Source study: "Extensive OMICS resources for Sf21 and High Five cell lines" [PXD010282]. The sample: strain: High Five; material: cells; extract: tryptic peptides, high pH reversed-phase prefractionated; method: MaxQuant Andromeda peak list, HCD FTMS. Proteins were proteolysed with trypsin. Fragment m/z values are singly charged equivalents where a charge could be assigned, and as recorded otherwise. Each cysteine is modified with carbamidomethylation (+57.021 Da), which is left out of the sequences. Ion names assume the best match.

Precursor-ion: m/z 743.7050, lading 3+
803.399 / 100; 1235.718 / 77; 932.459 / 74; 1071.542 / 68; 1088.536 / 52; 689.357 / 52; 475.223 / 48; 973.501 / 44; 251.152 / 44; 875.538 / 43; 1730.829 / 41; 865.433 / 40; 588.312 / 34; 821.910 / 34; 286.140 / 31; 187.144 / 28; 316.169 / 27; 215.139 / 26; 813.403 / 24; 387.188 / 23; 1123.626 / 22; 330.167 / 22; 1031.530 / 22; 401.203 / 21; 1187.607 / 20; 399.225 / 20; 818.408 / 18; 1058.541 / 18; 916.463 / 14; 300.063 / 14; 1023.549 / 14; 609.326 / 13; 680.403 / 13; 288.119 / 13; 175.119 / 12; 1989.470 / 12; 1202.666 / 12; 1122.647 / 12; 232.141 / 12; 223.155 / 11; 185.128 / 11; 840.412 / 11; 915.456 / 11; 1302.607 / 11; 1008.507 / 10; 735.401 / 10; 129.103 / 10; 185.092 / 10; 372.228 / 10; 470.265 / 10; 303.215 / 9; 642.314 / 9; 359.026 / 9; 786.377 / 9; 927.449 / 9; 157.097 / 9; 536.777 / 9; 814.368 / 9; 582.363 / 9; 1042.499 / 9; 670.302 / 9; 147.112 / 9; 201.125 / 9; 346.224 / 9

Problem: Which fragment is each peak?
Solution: 157.10 [int SP-CO]; 175.12 [y1]; 185.09 [int SP]; 187.14 [a2]; 215.14 [b2]; 232.14 [y2]; 286.14 [y5-NH3(2+)]; 288.12 [int TDA]; 330.17 [b3]; 387.19 [int TDAV]; 401.20 [b4]; 475.22 [y4]; 588.31 [y5]; 670.30 [int PDKDVD]; 689.36 [y6]; 786.38 [y7-NH3]; 803.40 [y7]; 813.40 [y15-NH3(2+)]; 821.91 [y15(2+)]; 865.43 [y16(2+)]; 973.50 [y9]; 1042.50 [b10]; 1088.54 [y10]; 1187.61 [y11]; 1302.61 [y12]

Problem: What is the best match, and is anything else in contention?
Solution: ITDAVSPDKDVDGLNTINEGR (0.99)

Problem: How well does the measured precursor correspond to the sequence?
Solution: Using the theoretical m/z of 743.7046, one obtains an error of +0.5 ppm.